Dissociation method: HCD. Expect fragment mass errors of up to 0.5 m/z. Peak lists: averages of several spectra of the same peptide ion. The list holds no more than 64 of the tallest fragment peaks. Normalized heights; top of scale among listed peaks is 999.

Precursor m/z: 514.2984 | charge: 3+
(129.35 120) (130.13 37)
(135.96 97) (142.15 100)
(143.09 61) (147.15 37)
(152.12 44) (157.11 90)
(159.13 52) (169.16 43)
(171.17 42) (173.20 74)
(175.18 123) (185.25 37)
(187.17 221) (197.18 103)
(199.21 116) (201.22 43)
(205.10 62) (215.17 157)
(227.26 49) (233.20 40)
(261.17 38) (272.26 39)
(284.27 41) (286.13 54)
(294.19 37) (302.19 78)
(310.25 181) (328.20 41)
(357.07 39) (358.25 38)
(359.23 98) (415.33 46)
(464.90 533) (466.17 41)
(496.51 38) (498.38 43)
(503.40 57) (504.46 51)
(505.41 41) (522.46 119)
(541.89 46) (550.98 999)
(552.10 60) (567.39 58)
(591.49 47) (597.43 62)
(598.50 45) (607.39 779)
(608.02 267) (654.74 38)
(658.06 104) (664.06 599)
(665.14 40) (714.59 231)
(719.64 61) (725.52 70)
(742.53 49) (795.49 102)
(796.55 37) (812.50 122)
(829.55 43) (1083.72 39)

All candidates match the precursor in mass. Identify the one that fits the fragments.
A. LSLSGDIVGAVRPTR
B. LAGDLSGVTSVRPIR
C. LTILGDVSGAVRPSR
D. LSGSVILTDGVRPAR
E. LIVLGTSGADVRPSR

Option C. In terms of matched b and y ions, the counts are 6 for A, 4 for B, 15 for C, 5 for D and 11 for E.

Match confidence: firm, 99%
Ion assignments:
* 550.98 = y11(2+)
* 607.39 = y12(2+)
* 664.06 = y13(2+)
* 464.90 = y9(2+)
* 714.59 = y14(2+)
* 187.17 = a2
* 310.25 = b3-H2O or y9(3+)
* 215.17 = b2
* 175.18 = y1
* 812.50 = y8-NH3
* 522.46 = y10(2+)
* 197.18 = b2-H2O
* 359.23 = y3
* 157.11 = y1-H2O
* 597.43 = y5-NH3
* 742.53 = y7
* 415.33 = y8(2+)
* 498.38 = b5
* 829.55 = y8
* 328.20 = b3